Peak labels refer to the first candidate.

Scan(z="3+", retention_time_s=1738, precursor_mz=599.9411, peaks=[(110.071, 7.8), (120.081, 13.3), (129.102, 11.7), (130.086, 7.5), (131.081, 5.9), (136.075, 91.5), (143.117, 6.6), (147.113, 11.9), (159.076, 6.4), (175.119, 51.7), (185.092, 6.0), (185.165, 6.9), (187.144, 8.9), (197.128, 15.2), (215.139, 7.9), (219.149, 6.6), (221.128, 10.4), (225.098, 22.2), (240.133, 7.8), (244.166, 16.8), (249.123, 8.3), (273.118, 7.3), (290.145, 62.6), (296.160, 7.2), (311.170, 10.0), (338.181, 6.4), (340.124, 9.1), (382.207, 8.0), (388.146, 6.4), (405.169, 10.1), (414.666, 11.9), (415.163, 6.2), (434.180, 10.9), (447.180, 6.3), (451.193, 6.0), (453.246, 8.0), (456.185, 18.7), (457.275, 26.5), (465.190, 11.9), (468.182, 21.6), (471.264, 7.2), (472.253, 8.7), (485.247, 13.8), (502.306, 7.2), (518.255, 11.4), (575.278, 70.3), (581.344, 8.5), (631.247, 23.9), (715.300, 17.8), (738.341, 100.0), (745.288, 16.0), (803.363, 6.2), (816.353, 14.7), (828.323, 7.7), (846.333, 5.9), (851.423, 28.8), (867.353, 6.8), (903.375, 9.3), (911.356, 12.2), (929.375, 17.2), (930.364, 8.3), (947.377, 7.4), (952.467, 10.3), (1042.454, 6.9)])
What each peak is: 175.119 -> y1 +R, 290.145 -> y2 +D, 405.169 -> y3 +D, 518.255 -> y4 +L, 575.278 -> y5 +G, 738.341 -> y6 +Y, 851.423 -> y7 +I, 952.467 -> y8 +T, 225.098 -> b2 +SH, 340.124 -> b3 +D, 468.182 -> b4 +Q, 631.247 -> b5 +Y, 745.288 -> b6 +N, 846.333 -> b7 +T, 947.377 -> b8 +T, 273.118 -> y2-17, 388.146 -> y3-17, 828.323 -> b7-18, 414.666 -> b7-18(2+), 415.163 -> b7-17(2+), 929.375 -> b8-18, 930.364 -> b8-17, 465.190 -> b8-18(2+), 1042.454 -> b9-18, 187.144 -> int TI-28, 197.128 -> int TI-18, 215.139 -> int TI, 110.071 -> immonium H, 136.075 -> immonium Y
Candidate: SHDQYNTTIYGLDDR
Probability correct: 99%
Modifications: none
Formula: C76H112N22O29
Error: +2.7 ppm
Neutral mass: 1796.801 Da

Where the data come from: The proteins were cleaved with trypsin. Recorded with HCD fragmentation (instrument: Q Exactive).